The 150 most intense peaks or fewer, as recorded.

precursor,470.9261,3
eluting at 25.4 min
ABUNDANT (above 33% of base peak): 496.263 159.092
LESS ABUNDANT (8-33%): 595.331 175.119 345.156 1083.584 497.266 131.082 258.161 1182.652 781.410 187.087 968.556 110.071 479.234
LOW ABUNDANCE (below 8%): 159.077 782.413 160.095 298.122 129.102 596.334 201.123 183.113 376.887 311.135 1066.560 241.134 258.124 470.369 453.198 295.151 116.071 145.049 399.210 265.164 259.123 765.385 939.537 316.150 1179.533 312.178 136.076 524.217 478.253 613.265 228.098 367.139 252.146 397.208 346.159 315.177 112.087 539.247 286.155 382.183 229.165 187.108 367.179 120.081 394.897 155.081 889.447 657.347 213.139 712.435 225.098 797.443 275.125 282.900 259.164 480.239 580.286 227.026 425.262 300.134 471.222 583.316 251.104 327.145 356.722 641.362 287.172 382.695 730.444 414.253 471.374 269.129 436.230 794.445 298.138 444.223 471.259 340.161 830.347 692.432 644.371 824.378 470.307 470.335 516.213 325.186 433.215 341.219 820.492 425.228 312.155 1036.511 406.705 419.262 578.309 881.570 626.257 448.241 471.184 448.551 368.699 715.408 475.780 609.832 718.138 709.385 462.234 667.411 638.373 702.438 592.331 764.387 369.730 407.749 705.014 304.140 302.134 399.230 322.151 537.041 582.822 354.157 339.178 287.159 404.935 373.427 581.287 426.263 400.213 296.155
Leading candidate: EVVDMQKRLHR (99%)
Modifications: none; Theoretical neutral mass: 1409.7562 Da; Precursor mass error: +0.2 ppm; Bonds covered: 8 of 10; Protein: Activating signal cointegrator 1 complex subunit 2 (ASCC2, Q9H1I8); Residues: 111-121
Fragment ions: y1 +R at 175.119; y2 +H at 312.178; y3 +L at 425.262; y6(2+) +QKR at 419.262; y7 +M at 968.556; y8 +D at 1083.584; y9 +V at 1182.652; y10(2+) +V at 641.362; y2-17 at 295.151; y5-17 at 692.432; y6-17 at 820.492; y8-17 at 1066.560; y9-18(2+) at 582.822; y9-17(2+) at 583.316; b7-18(2+) at 406.705; a2 at 201.123; imm. H at 110.071; imm. R-17 at 112.087; y2-17 M+1 at 296.155; y3 M+1 at 426.263

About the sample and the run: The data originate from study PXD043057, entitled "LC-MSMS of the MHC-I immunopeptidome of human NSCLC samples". The sample analysed here came from Homo sapiens. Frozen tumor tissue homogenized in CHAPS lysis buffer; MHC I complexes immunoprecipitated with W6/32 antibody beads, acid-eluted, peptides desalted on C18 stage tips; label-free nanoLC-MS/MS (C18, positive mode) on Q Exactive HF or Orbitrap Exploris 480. The peptides were measured without protease digestion.